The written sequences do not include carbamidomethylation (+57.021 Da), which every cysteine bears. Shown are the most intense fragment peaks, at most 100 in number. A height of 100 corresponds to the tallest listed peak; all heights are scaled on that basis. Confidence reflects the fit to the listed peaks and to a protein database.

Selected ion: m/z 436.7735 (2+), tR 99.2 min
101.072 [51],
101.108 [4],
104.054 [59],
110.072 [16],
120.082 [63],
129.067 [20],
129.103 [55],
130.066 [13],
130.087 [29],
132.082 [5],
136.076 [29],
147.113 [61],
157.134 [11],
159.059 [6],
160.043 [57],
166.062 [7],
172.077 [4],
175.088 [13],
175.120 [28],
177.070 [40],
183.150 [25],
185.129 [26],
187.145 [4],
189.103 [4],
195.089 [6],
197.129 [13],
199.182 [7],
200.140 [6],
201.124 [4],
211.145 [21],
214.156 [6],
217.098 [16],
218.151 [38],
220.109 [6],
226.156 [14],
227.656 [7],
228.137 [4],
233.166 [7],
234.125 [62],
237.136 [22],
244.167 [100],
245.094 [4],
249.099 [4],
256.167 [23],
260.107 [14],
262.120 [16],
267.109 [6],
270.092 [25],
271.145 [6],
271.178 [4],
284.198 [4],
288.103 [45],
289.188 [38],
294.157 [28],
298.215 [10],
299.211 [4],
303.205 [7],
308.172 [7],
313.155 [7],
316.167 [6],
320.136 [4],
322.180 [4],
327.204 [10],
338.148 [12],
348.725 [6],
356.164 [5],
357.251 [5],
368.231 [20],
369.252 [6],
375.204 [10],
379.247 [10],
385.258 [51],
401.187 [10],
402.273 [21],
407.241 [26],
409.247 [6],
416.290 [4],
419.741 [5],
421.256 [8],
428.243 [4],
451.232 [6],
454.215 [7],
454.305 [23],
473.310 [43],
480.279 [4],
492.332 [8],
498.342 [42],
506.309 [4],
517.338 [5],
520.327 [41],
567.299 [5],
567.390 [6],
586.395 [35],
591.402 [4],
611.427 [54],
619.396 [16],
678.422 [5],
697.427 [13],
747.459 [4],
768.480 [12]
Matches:
1) NFLLPIR | almost certain, 98%
Monoisotopic mass: 871.5280 Da
Precursor mass error: +5.1 ppm
Source protein: 3-isopropylmalate dehydratase (LEU1, A0A1D8PRP8)
Neutral mass: 871.532 Da
Order not shown by the fragments: N1-F2, P5-I6
Annotation: y1 175.120, y3 385.258, y4 498.342, y5 611.427, b2 262.120, b3 375.204, y2-17 271.178, y3-17 368.231, b2-17 245.094, a2 234.125, imm(F) 120.082

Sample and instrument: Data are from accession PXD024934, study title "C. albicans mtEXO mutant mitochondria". The origin of the sample is Candida albicans. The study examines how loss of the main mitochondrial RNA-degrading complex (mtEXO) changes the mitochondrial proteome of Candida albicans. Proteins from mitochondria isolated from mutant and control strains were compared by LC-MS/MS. Experimental condition: material: isolated mitochondria; extract: FASP trypsin digest. Peptides were produced with trypsin as the protease. The spectra come from LTQ Orbitrap Elite, and fragmentation was by HCD.